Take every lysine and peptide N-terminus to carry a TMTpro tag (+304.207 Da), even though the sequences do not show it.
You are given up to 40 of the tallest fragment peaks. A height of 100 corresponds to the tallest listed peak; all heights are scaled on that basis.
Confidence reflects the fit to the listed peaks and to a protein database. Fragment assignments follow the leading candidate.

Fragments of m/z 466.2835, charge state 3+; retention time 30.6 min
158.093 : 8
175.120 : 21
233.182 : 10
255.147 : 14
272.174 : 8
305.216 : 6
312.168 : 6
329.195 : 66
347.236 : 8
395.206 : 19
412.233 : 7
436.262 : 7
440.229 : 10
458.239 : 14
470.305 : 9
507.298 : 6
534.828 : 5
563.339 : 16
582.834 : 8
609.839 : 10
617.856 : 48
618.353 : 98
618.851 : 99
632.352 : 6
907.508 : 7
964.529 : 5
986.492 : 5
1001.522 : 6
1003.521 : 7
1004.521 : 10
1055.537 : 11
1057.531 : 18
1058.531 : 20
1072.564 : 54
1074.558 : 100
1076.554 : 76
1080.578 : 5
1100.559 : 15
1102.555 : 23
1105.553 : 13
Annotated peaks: 158.09 y1-NH3, 175.12 y1, 255.15 y2-NH3, 272.17 y2, 305.22 intact tag, 312.17 y3-NH3, 329.20 y3, 436.26 b1, 440.23 y4-H2O, 458.24 y4, 470.31 b3^2, 507.30 b2, 534.83 b4^2, 563.34 b5^2
What it could be:
  MAKEGPR, secure, 99%
Modifications: only the fixed ones; Elemental formula: C48[13C]14H107N13[15N]4O16S; Theoretical neutral mass: 1395.8154 Da; Error: +9.5 ppm; Explained intensity: 22%; Bond coverage: 6 of 6; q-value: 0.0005; Measured neutral mass: 1395.829 Da; Order not fixed by the main ion series: none

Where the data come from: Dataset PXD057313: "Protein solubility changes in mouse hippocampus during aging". Derived from Mus musculus. Digested with trypsin. The measurements used Orbitrap Exploris 480 as the mass spectrometer and HCD for fragmentation.